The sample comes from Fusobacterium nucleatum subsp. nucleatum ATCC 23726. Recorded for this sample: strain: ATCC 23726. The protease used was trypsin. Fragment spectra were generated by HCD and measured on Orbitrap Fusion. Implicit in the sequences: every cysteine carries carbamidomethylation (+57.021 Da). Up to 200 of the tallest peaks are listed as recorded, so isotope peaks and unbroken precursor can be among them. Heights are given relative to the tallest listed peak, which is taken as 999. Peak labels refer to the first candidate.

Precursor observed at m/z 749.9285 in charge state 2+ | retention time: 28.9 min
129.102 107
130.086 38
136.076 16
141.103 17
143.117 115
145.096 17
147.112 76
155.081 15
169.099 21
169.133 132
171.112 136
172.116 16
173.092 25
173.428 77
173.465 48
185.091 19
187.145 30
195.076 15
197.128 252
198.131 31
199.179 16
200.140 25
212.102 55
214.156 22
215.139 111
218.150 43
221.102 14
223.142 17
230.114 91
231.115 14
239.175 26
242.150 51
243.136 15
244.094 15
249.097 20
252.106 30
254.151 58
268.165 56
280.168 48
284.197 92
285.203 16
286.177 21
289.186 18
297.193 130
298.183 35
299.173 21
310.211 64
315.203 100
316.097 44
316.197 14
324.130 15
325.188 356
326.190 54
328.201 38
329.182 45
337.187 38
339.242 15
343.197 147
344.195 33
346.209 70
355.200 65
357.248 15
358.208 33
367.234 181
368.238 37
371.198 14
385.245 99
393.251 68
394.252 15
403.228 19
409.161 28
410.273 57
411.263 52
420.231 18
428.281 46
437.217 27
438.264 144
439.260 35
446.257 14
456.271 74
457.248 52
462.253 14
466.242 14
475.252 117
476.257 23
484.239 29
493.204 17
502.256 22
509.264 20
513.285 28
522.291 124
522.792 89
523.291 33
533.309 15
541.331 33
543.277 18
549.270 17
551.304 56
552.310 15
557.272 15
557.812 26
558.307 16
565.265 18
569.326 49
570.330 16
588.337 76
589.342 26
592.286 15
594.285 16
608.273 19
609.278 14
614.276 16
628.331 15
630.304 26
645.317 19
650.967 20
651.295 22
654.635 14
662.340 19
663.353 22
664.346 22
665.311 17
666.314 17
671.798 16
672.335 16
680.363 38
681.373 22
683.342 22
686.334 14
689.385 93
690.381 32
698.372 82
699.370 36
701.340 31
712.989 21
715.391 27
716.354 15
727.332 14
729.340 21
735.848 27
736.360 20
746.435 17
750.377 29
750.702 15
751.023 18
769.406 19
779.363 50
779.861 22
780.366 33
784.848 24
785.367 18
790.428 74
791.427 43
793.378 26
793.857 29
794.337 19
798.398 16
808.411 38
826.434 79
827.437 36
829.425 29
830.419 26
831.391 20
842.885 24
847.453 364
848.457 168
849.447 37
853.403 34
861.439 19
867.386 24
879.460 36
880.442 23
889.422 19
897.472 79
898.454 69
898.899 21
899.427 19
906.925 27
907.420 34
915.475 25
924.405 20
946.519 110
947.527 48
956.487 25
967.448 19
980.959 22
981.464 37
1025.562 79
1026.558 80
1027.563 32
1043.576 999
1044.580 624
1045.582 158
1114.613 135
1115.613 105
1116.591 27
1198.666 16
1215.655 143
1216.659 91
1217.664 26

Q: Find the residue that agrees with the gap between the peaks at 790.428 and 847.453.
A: Taking the difference yields 57.025, in agreement with glycine (G), residue mass 57.021.

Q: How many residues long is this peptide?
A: 15 residues long.

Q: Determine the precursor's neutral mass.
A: The value is 1497.842 Da, the product of (m/z − 1.00728) and 2.

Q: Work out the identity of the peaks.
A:
- 147.112: y1 +K
- 218.150: y2 +A
- 346.209: y3 +Q
- 475.252: y4 +E
- 588.337: y5 +L
- 689.385: y6 +T
- 790.428: y7 +T
- 847.453: y8 +G
- 946.519: y9 +V
- 1043.576: y10 +P
- 522.291: y10(2+)
- 1114.613: y11 +A
- 557.812: y11(2+)
- 1215.655: y12 +T
- 171.112: b2 +GL
- 284.197: b3 +I
- 385.245: b4 +T
- 129.102: y1-H2O
- 130.086: y1-NH3
- 200.140: y2-H2O
- 328.201: y3-H2O
- 329.182: y3-NH3
- 1025.562: y10-H2O
- 1026.558: y10-NH3
- 513.285: y10-H2O(2+)
- 367.234: b4-H2O
- 143.117: a2
- 357.248: a4
- 145.096: TA-CO internal
- 155.081: TA-H2O internal
- 169.133: PV-CO internal
- 173.092: TA internal
- 187.145: IT-CO internal
- 197.128: PV internal
- 215.139: IT internal
- 243.136: LE internal
- 254.151: PVG internal
- 268.165: APV internal
- 286.177: ITA internal
- 325.188: APVG internal
- 355.200: PVGT internal
- 569.326: PVGTTL internal
- 172.116: b2 13C
- 198.131: PV internal 13C
- 285.203: b3 13C
- 326.190: APVG internal 13C
- 368.238: b4-H2O 13C
- 476.257: y4 13C
- 522.792: y10(2+) 13C
- 523.291: y10(2+) 13C2
- 570.330: PVGTTL internal 13C
- 589.342: y5 13C
- 791.427: y7 13C
- 848.457: y8 13C
- 947.527: y9 13C
- 1027.563: y10-NH3 13C
- 1044.580: y10 13C
- 1045.582: y10 13C2
- 1115.613: y11 13C
- 1216.659: y12 13C
- 1217.664: y12 13C2

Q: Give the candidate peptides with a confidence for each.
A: GLITAPVGTTLEQAK (99%)

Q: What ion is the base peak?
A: m/z 1043.576 = y10; the last 10 residues (PVGTTLEQAK), charge 1+.

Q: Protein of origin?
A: Inosine-5'-monophosphate dehydrogenase (guaB, D5RBF8), residues 158 to 172.